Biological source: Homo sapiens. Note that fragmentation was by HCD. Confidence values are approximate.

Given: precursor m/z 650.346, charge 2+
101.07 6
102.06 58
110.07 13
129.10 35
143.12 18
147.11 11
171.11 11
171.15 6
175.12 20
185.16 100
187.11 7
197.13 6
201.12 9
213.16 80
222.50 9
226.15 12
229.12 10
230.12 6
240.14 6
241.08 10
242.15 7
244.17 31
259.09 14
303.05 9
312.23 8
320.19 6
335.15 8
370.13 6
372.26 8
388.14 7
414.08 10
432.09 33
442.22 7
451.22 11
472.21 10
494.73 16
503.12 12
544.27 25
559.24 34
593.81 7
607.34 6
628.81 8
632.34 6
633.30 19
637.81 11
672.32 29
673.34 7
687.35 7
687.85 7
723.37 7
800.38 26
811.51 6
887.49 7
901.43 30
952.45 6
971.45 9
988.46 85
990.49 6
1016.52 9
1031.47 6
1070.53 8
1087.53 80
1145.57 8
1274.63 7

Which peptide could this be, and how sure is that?
LVVSTQLSHC(+57.02)R
How sure: firm, 99%
Could also be: none

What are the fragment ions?
101.07 (immonium Q), 110.07 (immonium H), 175.12 (y1), 185.16 (a2), 187.11 (VS internal), 201.12 (LS internal), 213.16 (b2), 230.12 (TQ internal), 242.15 (QL internal), 312.23 (b3), 335.15 (y2), 442.22 (y7-18^2+), 451.22 (y7^2+), 472.21 (y3), 494.73 (y8^2+), 544.27 (y9^2+), 559.24 (y4), 593.81 (y10^2+), 672.32 (y5), 800.38 (y6), 901.43 (y7), 971.45 (y8-17), 988.46 (y8), 1087.53 (y9)